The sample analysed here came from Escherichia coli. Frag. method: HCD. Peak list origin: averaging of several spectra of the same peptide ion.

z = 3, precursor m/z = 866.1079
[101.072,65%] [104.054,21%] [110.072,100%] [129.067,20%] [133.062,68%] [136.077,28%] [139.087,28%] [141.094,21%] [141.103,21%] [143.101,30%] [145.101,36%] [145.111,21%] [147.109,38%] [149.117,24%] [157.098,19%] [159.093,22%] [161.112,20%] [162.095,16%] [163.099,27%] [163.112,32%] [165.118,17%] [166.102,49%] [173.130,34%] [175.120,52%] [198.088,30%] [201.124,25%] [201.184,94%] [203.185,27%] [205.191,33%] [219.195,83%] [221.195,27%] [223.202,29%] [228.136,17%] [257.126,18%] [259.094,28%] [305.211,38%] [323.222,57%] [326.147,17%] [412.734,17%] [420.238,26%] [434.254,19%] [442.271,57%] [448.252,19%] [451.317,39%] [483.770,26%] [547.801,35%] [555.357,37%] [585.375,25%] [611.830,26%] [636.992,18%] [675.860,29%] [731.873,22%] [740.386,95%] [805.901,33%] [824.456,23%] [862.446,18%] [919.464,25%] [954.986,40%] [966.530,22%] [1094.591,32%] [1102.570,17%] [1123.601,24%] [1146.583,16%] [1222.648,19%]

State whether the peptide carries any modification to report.
Yes, it bears an iTRAQ 8-plex tag on the N-terminus.

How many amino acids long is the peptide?
22 amino acid residues.

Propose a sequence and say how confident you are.
(itraq8)-HIGPDAAQQQEMLNAVGAQSLN 99%

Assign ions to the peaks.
{"133.062": "y_1", "442.271": "b_1", "555.357": "b_2", "824.456": "b_5", "412.734": "b_5²⁺", "448.252": "b_6²⁺", "966.530": "b_7", "483.770": "b_7²⁺", "1094.591": "b_8", "547.801": "b_8²⁺", "1222.648": "b_9", "611.830": "b_9²⁺", "675.860": "b_10²⁺", "740.386": "b_11²⁺", "805.901": "b_12²⁺", "862.446": "b_13²⁺", "919.464": "b_14²⁺", "954.986": "b_15²⁺", "228.136": "y_2-H2O", "731.873": "b_11-NH3²⁺", "257.126": "int GAQ", "101.072": "immonium Q", "104.054": "immonium M", "110.072": "immonium H", "305.211": "intact tag"}